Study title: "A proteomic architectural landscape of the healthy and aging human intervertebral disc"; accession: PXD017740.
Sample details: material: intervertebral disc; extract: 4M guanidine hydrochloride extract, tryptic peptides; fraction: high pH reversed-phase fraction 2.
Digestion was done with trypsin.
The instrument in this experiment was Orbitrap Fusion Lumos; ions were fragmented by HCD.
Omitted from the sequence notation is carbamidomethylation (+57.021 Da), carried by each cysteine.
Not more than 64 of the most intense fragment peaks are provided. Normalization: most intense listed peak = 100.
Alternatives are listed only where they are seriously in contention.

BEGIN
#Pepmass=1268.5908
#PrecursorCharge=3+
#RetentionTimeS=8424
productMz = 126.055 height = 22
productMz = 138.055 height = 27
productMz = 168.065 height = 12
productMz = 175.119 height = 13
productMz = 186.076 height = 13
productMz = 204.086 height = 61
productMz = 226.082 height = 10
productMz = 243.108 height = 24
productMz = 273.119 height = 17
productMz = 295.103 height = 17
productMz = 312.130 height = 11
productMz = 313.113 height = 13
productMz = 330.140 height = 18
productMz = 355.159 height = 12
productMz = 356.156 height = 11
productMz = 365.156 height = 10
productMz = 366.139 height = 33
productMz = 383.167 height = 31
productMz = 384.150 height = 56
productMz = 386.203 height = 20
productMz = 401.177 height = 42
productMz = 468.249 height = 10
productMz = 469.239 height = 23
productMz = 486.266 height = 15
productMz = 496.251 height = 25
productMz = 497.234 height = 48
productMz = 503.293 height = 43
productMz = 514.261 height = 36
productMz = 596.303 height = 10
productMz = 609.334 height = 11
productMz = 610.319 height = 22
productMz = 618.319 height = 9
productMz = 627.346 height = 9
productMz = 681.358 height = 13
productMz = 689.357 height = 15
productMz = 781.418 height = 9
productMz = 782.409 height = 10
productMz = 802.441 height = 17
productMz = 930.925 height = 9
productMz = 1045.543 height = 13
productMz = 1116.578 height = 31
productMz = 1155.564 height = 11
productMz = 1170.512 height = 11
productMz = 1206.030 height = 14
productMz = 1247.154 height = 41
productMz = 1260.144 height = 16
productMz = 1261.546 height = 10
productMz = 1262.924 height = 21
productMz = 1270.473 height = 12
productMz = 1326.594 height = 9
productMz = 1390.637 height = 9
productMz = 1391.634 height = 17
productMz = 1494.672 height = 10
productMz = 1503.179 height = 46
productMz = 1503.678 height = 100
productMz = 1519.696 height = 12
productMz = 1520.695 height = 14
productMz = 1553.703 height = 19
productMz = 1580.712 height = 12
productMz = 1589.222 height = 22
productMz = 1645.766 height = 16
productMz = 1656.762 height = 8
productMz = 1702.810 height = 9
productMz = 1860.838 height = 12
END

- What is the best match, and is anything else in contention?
  QNSAIIATPEQLQAAYEDGFHQCDAGWLADQTVR
Est. probability: 0.99

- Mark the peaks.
  1503.678 (y26++ isotope) | 384.150 (b4-NH3+) | 497.234 (b5-NH3+) | 1503.179 (y26++) | 503.293 (y4+) | 401.177 (b4+) | 514.261 (b5+) | 1116.578 (y10+) | 383.167 (b4-H2O+) | 496.251 (b5-H2O+) | 243.108 (b2+) | 1589.222 (y28++) | 610.319 (b6-NH3+) | 1262.924 (precursor-NH3+++) | 386.203 (int NSAI) | 1553.703 (y27++) | 330.140 (b3+) | 273.119 (int NSA) | 802.441 (y7+) | 1391.634 (y12+) | 1645.766 (y29++) | 486.266 (y4-NH3+) | 689.357 (y6+) | 1520.695 (y13+ isotope) | 1045.543 (y9+) | 175.119 (y1+) | 313.113 (b3-NH3+) | 681.358 (b7-NH3+) | 1519.696 (y13+) | 355.159 (int PEQ) | 1860.838 (y16+) | 1580.712 (y28-NH3++) | 609.334 (b6-H2O+) | 312.130 (b3-H2O+) | 1494.672 (y26-NH3++) | 226.082 (b2-NH3+) | 596.303 (int PEQLQ) | 782.409 (b8-NH3+) | 781.418 (b8-H2O+) | 930.925 (y16++) | 627.346 (b6+) | 618.319 (y5+) | 1656.762 (y14+)

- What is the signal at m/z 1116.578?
  m/z 1116.578 = y10+; the last 10 residues (AGWLADQTVR), charge 1+.

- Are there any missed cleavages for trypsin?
  Zero.